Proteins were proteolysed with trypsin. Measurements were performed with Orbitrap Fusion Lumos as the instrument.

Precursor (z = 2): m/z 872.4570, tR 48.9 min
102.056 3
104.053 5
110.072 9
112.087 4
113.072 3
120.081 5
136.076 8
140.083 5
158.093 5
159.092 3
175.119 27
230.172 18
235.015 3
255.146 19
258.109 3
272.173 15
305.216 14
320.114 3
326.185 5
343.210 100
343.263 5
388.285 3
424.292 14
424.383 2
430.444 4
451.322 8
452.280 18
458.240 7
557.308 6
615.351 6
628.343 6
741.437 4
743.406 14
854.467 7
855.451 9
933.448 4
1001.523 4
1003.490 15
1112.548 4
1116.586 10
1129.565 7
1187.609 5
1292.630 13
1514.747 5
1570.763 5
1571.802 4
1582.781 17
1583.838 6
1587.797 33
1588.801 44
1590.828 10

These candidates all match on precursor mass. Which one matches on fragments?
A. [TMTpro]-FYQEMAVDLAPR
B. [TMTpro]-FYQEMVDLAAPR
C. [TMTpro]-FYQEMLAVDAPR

[TMTpro]-FYQEMLAVDAPR, choice C. Matched b and y ion counts: 11 for A, 11 for B and 16 for C.

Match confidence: confident
Peaks accounted for:
y1 175.119
y2 272.173
y3 343.210
y4 458.240
y5 557.308
y6 628.343
y7 741.437
y9 1001.523
y10 1129.565
y11 1292.630
b1 452.280
b2 615.351
b3 743.406
b5 1003.490
b6 1116.586
b7 1187.609
y1-NH3 158.093
y2-NH3 255.146
y3-NH3 326.185
y8-H2O 854.467
y8-NH3 855.451
y10-NH3 1112.548
a1 424.292
internal QE 258.109
immonium E 102.056
immonium M 104.053
immonium R-NH3 112.087
immonium F 120.081
immonium Y 136.076
intact tag 305.216